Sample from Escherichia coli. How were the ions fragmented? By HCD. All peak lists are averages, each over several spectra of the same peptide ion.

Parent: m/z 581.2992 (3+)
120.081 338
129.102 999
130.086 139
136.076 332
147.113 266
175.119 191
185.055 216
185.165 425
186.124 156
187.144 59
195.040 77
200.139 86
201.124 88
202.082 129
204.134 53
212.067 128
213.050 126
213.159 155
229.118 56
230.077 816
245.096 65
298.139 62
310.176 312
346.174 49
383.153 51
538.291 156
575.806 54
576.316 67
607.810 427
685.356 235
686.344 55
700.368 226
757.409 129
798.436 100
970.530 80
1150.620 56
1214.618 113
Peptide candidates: {"DNIGKPM[+15.9949]ATLFVEYK": "99%"}
PTMs: oxidation on M7 | Chemical formula: C79H124N18O24S | Calculated monoisotopic mass: 1740.8757 Da | Matched intensity: 78% | Bonds covered: 9 of 14 | Protein match: Protein translocase subunit SecD (secD, P0AG90) | Organism: Escherichia coli
Matched peaks: 120.081: immonium F, 129.102: y1-H2O, 130.086: y1-NH3, 136.076: immonium Y, 147.113: y1, 186.124: internal-GK, 201.124: internal-VE-CO, 202.082: a2, 212.067: b2-H2O, 213.050: b2-NH3, 229.118: internal-VE, 230.077: b2, 245.096: internal-PM[+15.9949], 310.176: y2, 383.153: b4-NH3, 538.291: y4, 575.806: y10-CH4SO 2+, 576.316: y10-CH4SO 2+ isotope, 607.810: y10 2+, 685.356: y5, 700.368: y12 2+, 798.436: y6, 970.530: y8, 1150.620: y10-CH4SO, 1214.618: y10